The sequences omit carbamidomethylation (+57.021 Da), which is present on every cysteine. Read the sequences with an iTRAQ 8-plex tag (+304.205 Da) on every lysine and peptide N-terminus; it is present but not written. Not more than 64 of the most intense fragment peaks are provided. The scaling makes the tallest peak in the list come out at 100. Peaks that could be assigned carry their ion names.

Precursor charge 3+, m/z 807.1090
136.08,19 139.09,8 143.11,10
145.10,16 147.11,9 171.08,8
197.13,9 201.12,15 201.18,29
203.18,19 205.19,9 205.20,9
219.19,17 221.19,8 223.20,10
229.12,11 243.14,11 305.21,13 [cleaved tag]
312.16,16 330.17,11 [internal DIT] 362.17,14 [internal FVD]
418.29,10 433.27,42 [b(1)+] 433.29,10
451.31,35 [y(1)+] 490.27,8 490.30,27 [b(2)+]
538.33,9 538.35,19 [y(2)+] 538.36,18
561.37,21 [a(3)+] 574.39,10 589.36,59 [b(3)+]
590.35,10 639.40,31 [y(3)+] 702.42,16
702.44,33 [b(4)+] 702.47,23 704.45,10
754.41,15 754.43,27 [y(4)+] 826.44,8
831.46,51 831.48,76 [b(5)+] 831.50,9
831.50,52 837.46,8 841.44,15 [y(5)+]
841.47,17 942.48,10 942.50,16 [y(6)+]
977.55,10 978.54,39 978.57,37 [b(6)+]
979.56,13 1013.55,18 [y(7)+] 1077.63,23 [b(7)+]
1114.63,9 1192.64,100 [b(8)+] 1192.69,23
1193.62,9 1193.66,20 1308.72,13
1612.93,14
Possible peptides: {"QGVLEFVDITATSDTSK": "confident, 99%"}
Chemical formula: C92[13C]14H175N25[15N]2O36
Precursor mass error: -2.1 ppm
Intensity explained: 48%
Backbone bonds with an ion: 15 of 16
Protein: Glutaredoxin-1 (GLRX, A0ABI7WSP4)
Location: 40-56
Order not shown by the fragments: I9-T10

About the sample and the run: The sample material stems from Felis catus. The enzyme used for digestion was trypsin. Instrument used: TripleTOF 5600.